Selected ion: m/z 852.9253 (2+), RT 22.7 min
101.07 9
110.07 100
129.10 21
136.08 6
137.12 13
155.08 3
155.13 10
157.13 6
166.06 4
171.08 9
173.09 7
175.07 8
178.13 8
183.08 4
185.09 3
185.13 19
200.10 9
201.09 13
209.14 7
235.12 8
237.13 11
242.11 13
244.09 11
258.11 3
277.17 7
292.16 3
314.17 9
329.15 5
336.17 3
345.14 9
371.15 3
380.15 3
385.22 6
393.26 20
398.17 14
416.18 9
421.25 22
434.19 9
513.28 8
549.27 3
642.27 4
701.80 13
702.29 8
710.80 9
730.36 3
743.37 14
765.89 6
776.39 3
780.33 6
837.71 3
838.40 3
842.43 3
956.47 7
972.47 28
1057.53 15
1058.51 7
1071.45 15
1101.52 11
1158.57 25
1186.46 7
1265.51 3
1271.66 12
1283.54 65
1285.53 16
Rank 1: SSSTALTTNVTEQTEK(+8) (confidence 99%)
Modified residues: a heavy SILAC label on K16
Elemental formula: C62[13C]6H117N17[15N]2O31
Calculated mass: 1703.8305 Da
Precursor error: +3.3 ppm
Share of listed intensity explained: 24%
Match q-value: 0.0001
Source protein: Protein ELYS (AHCTF1, Q8WYP5)
Measured neutral mass: 1703.836 Da
Identified fragments: imm. Q = 101.07; y1-H2O = 137.12; y1 = 155.13; b2 = 175.07; b3-H2O = 244.09; b4-H2O = 345.14; y3 = 385.22; b5-H2O = 416.18; b5 = 434.19; y4 = 513.28; y6 = 743.37; y14(2+) = 765.89; y7 = 842.43; y8 = 956.47; y9 = 1057.53; y10 = 1158.57; y11 = 1271.66

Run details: The specimen is from Homo sapiens. Recorded for this sample: strain: HEK293T; material: nuclear extract pull-down; extract: mononucleosome pull-down, in-gel digest; bait: H2AK119ub1 mononucleosome and unmodified H2A mononucleosome mixed. The protease here was trypsin. Run on Q Exactive, fragmented with HCD.